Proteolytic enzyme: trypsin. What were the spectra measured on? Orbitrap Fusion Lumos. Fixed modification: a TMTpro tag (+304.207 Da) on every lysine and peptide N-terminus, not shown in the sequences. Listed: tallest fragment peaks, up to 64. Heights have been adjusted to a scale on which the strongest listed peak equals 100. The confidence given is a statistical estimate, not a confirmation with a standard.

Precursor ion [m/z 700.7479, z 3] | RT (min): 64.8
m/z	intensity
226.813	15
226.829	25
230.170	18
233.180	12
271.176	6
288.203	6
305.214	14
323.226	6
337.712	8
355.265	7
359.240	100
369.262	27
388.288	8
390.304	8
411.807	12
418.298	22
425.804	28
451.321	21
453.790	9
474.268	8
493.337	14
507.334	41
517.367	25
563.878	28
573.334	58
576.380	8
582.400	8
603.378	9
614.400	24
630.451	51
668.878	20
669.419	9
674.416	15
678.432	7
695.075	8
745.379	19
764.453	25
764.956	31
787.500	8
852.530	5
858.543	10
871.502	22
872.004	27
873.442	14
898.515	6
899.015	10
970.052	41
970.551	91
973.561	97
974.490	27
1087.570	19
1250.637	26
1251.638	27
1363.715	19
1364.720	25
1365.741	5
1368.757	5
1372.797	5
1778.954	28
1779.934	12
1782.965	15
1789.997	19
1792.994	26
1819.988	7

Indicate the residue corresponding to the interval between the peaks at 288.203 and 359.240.
The spacing comes out at 71.037. That corresponds to alanine (A), residue mass 71.037.

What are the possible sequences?
  KIYLTQGDVDAIR, confident, 99%

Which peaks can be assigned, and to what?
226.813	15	?
226.829	25	?
230.170	18	?
233.180	12	?
271.176	6	y2-NH3
288.203	6	y2
305.214	14	cleaved tag
323.226	6	?
337.712	8	?
355.265	7	?
359.240	100	y3
369.262	27	b1²⁺
388.288	8	?
390.304	8	?
411.807	12	?
418.298	22	?
425.804	28	b2²⁺
451.321	21	?
453.790	9	?
474.268	8	y4
493.337	14	?
507.334	41	b3²⁺
517.367	25	?
563.878	28	b4²⁺
573.334	58	y5
576.380	8	?
582.400	8	?
603.378	9	?
614.400	24	b5²⁺
630.451	51	?
668.878	20	?
669.419	9	b6-H2O²⁺
674.416	15	?
678.432	7	b6²⁺
695.075	8	prec-NH3³⁺
745.379	19	y7
764.453	25	b8²⁺
764.956	31	b8²⁺ isotope
787.500	8	?
852.530	5	?
858.543	10	?
871.502	22	b10²⁺
872.004	27	b10²⁺ isotope
873.442	14	y8
898.515	6	b11-NH3²⁺
899.015	10	b11-NH3²⁺ isotope
970.052	41	?
970.551	91	?
973.561	97	?
974.490	27	y9
1087.570	19	y10
1250.637	26	y11
1251.638	27	y11 isotope
1363.715	19	y12
1364.720	25	y12 isotope
1365.741	5	?
1368.757	5	?
1372.797	5	?
1778.954	28	?
1779.934	12	?
1782.965	15	?
1789.997	19	?
1792.994	26	?
1819.988	7	?

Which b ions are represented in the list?
b1, b2, b3, b4, b5, b6, b8 and b10.

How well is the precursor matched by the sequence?
Taking 700.7485 as the calculated m/z, the error equals -0.8 ppm.

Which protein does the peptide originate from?
Tail-specific protease (prc, Q6MP94), residues 73 to 85.

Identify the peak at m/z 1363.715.
m/z 1363.715 represents y12, namely the last 12 residues (IYLTQGDVDAIR), charge 1+.